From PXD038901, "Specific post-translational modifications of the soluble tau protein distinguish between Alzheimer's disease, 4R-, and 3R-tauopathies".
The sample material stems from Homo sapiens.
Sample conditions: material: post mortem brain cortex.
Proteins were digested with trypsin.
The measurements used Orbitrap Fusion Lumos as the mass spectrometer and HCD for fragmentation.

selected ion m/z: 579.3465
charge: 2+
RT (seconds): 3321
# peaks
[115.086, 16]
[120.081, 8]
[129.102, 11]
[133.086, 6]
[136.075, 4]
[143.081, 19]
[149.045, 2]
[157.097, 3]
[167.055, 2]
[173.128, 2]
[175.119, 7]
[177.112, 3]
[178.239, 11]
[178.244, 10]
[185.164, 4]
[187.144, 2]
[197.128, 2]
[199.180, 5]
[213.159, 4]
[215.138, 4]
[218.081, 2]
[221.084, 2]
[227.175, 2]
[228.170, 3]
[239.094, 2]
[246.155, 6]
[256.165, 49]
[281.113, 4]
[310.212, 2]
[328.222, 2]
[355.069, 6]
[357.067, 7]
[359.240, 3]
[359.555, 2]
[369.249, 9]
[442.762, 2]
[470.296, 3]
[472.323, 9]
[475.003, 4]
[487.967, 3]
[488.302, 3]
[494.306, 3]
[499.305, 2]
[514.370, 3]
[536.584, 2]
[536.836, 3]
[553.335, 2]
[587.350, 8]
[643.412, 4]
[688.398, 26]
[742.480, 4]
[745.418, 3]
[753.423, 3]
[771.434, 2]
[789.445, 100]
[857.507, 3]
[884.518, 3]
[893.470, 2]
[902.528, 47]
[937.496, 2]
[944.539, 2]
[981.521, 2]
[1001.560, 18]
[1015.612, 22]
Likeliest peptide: (carb)-VLITTDLLAR
Confidence: 0.85
Alternatives: anything else - 0.15
Elemental formula: C51H92N14O16; Calculated monoisotopic mass: 1156.6816 Da; Error: -2.7 ppm; Bonds covered: 9 of 9; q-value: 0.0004
Marked peaks:
ion	m/z
a1	115.086
b1	143.081
y1	175.119
int. IT-28	187.144
int. IT-18	197.128
int. LI-28	199.180
int. IT	215.138
int. LI	227.175
a2	228.170
y2	246.155
b2	256.165
int. LIT-18	310.212
int. LIT	328.222
y3	359.240
b3	369.249
y8-18^2	442.762
b4	470.296
y4	472.323
y9-18^2	499.305
b5-18	553.335
y5	587.350
y6	688.398
y7-18	771.434
y7	789.445
y8-18	884.518
y8	902.528
y9	1015.612